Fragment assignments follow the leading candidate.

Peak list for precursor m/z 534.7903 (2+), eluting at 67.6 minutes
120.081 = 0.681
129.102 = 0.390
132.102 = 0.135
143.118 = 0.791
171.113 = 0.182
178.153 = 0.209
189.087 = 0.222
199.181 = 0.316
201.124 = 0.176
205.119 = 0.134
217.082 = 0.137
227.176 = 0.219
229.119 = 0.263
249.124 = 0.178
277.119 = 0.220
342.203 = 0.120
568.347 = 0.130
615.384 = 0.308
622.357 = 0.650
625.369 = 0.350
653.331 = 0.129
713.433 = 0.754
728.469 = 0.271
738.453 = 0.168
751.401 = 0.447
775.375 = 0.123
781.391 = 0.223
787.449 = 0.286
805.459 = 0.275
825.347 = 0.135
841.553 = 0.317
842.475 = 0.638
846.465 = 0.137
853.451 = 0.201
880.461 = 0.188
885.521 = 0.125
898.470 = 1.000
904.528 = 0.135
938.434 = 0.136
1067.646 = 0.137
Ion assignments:
y5 622.36
y6 +E 751.40
y7 +F 898.47
b2 +GI 171.11
y2-17 229.12
y7-18 880.46
a2 143.12
imm(F) 120.08
Sequences that fit:
1. GIFETKFQV (high, 90%)
Formula: C51H77N11O14 | Monoisotopic mass: 1067.5651 Da | Precursor mass error: +0.8 ppm | Explained intensity: 36% | Cleavages seen: 3 of 8 | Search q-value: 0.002 | Organism: Homo sapiens

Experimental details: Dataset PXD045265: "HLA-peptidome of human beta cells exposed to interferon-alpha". The sample material stems from Homo sapiens. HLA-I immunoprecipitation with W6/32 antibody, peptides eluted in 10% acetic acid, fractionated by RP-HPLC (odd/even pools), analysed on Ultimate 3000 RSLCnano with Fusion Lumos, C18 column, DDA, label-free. The sample: strain: ECN90 beta-cell line; material: pancreatic beta cells; treatment: interferon-alpha; fraction: odd HPLC fractions pool. No enzymatic digestion preceded the measurement of these peptides.